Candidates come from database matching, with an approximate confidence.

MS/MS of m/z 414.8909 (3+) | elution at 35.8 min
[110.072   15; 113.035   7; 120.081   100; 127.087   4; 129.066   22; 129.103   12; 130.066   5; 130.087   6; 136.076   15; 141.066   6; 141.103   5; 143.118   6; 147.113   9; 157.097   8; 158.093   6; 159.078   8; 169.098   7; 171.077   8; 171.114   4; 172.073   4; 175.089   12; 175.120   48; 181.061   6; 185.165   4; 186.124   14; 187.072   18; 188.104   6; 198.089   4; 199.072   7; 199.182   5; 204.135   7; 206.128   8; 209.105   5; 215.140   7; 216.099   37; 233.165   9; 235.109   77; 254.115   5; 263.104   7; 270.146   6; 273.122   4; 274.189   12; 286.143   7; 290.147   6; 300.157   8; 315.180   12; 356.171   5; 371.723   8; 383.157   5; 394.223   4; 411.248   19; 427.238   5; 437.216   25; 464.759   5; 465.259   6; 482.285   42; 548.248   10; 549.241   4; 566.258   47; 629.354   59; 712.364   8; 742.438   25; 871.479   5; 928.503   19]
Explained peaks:
imm. H 110.072
imm. F 120.081
internal VG-CO 129.103
internal VG 157.097
y1-NH3 158.093
internal GE-CO 159.078
y1 175.120
internal GE 187.072
a2 188.104
b2-H2O 198.089
b2-NH3 199.072
y3 2+ 206.128
internal AH 209.105
b2 216.099
y2 274.189
internal VGE 286.143
internal GEL 300.157
y5 2+ 315.180
internal FAH 356.171
y6 2+ 371.723
y3-NH3 394.223
y3 411.248
y7-H2O 2+ 427.238
y8 2+ 464.759
y4-NH3 465.259
y4 482.285
y5 629.354
y6 742.438
y7 871.479
y8 928.503
Candidate peptides: {"TNVGELFAHVR": "99%"}
Mods: none | Molecular formula: C55H87N17O16 | Intensity explained: 58% | Cleavages seen: 9 of 10 | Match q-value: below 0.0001 | Measured neutral mass: 1241.651 Da | Order not shown by the fragments: T1-N2

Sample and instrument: Proteins were proteolysed with trypsin. Fragmentation technique: HCD.